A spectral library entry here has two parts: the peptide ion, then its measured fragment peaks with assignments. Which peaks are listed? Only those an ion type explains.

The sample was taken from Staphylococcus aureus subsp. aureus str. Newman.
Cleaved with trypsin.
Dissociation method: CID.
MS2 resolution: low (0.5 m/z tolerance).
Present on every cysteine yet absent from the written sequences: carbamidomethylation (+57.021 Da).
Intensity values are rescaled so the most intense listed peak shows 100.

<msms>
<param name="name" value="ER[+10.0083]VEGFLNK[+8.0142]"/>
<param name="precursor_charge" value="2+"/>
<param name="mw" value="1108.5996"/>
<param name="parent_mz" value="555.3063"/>
<moz>251.2 279.2 296.2 382.3 395.3 490.8 506.4 524.4 546.3 581.5 586.5 710.5 715.5 728.5 729.5 813.5 814.5 823.6 841.5 842.6 938.6 955.6</moz>
<intensity>2 3 2 7 3 51 3 14 100 5 11 7 4 28 5 11 9 7 63 11 5 27</intensity>
<annotation>"y2-H2O" "b2-NH3" "b2" "y3" "b3" "y8²⁺" "b4-H2O" "b4" "p-H2O²⁺" "b5" "y5" "b6-H2O" "y6" "b6" "b6 isotope" "a7" "y7" "b7-H2O" "b7" "b7 isotope" "b8-NH3" "b8"</annotation>
</msms>
Probability: 99%